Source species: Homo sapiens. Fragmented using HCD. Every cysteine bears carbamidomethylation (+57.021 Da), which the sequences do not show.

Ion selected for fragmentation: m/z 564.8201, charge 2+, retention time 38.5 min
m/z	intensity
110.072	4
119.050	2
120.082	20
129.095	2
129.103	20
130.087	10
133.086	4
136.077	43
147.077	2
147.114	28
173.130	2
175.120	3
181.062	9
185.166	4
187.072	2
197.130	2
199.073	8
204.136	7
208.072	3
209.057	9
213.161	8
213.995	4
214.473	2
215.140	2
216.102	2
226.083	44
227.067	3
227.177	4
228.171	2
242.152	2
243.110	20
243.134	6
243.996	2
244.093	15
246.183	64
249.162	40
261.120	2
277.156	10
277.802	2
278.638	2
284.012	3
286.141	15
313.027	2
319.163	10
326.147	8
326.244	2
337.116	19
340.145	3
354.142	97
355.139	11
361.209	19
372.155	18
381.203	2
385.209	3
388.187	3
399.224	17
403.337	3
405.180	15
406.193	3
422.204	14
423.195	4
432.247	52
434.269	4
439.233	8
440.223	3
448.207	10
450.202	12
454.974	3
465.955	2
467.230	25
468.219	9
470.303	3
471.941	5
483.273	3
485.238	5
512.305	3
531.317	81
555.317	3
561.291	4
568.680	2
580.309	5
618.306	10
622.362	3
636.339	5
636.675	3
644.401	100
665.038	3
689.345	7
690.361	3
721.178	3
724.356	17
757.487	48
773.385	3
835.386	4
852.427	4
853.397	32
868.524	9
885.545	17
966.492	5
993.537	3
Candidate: ENQLLVADVK - 0.99
Share of listed intensity explained: 61% | Bonds covered: 8 of 9 | Protein: Syntaxin-11 (STX11, O75558) | Protein's organism: Homo sapiens | Precursor neutral mass: 1127.626 Da
Peak identities: y1+ at 147.11 | y2+ at 246.18 | y3+ at 361.21 | y4+ at 432.25 | y5+ at 531.32 | y6+ at 644.40 | y7+ at 757.49 | y8+ at 885.55 | b2+ at 244.09 | b3+ at 372.16 | b4+ at 485.24 | y1-H2O+ at 129.10 | y1-NH3+ at 130.09 | y2-H2O+ at 228.17 | y8-NH3+ at 868.52 | y8-H2O++ at 434.27 | b2-H2O+ at 226.08 | b2-NH3+ at 227.07 | b3-H2O+ at 354.14 | b4-H2O+ at 467.23 | b5-H2O+ at 580.31 | a2+ at 216.10 | internal LV-CO at 185.17 | internal AD at 187.07 | internal LV at 213.16 | internal LL at 227.18 | internal QL at 242.15 | internal NQ at 243.11 | internal VAD at 286.14 | internal LLV at 326.24 | internal VADV at 385.21 | internal LVAD at 399.22